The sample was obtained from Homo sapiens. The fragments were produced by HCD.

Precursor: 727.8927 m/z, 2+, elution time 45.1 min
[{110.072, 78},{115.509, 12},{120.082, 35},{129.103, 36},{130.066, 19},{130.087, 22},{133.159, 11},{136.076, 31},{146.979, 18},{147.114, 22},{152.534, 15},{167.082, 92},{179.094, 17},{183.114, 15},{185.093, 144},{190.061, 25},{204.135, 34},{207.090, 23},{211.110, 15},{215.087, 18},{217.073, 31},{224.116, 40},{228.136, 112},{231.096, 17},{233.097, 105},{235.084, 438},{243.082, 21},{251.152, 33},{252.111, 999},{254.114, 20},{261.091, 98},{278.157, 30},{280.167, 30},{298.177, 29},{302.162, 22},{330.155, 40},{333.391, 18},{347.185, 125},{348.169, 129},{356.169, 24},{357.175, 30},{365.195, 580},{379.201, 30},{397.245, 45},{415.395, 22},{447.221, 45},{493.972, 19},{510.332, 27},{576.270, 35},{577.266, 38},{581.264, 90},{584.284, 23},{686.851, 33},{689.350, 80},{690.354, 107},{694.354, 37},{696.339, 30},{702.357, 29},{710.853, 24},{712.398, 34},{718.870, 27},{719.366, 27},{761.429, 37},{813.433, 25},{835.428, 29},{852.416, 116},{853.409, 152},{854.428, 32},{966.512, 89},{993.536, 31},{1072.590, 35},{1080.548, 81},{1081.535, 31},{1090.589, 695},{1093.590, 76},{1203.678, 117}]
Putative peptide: NHLPSLVLSDTMK [confident]
Elemental formula: C63H107N17O20S
Mass error: +7.5 ppm
Protein: Coiled-coil domain-containing protein 117 (CCDC117, Q8IWD4)
Neutral mass: 1453.771 Da
Stretches of unproven order: N1-H2, S5-V7, S9-D10
Fragment annotation: 110.072 is H immonium; 129.103 is y1-H2O; 130.087 is y1-NH3; 147.114 is y1; 167.082 is PS-H2O internal; 185.093 is PS internal; 215.087 is TM-H2O internal; 224.116 is a2; 233.097 is TM internal; 235.084 is b2-NH3; 251.152 is HL internal; 252.111 is b2; 278.157 is y2; 280.167 is LPS-H2O internal; 298.177 is LPS internal; 347.185 is b3-H2O; 348.169 is b3-NH3; 365.195 is b3; 379.201 is y3; 397.245 is PSLV internal; 510.332 is PSLVL internal; 581.264 is y5; 694.354 is y6; 719.366 is prec-NH3^2; 761.429 is b7; 993.536 is y9; 1072.590 is y10-H2O; 1090.589 is y10; 1203.678 is y11
Further peaks fit a co-eluting peptide: EMLNLYIENEGK [z=2] - 204.135 is y2; 261.091 is b2; 447.221 is y4; 576.270 is y5; 689.350 is y6; 852.416 is y7